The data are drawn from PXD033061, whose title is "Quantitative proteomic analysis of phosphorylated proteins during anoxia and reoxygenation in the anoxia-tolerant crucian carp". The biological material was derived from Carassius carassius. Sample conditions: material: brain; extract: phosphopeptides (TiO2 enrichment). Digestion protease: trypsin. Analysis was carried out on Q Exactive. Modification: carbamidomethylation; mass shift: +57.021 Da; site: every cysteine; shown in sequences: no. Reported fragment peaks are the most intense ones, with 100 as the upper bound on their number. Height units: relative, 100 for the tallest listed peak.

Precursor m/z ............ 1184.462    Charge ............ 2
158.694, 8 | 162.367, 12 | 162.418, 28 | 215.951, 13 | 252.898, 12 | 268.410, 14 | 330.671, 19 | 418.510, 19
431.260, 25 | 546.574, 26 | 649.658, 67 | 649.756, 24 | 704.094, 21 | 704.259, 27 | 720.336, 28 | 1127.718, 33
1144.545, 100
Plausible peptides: {"DNDTGCCGDNDPIDVCEIGNK": "60%"}
Observed mass: 2366.909 Da
Fragment matches: 431.260 -> y4, 720.336 -> y6, 1144.545 -> y10